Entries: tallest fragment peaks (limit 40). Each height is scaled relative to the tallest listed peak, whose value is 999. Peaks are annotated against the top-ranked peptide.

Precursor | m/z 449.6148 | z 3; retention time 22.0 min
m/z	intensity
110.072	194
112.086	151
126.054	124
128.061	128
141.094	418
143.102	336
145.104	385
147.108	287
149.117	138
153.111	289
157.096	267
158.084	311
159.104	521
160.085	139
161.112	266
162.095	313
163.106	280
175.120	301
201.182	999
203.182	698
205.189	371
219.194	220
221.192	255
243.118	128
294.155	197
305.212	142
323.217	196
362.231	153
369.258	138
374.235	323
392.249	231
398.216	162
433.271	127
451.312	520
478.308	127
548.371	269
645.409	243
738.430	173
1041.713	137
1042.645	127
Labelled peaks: y1 at 451.312, y2 at 548.371, b1 at 392.249, y3++ at 323.217, R-NH3 immonium at 112.086, tag ion at 305.212, y6++ at 478.308
Proposed peptide: (itraq8)-SPGRPPK(itraq8) [fairly confident]
Mods: an iTRAQ 8-plex tag on the N-terminus and an iTRAQ 8-plex tag on K7
Molecular formula: C46[13C]14H103N17[15N]2O15
Monoisotopic mass: 1345.8291 Da
Share of listed intensity explained: 15%
Bond coverage: 4 of 6
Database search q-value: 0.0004
Species: Homo sapiens
Order not fixed by the main ion series: P2-R4

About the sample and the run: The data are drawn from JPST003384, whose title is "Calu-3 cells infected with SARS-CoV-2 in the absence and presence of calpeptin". Species: Homo sapiens. Protein digestion was performed with trypsin. Spectrometer: TripleTOF 5600.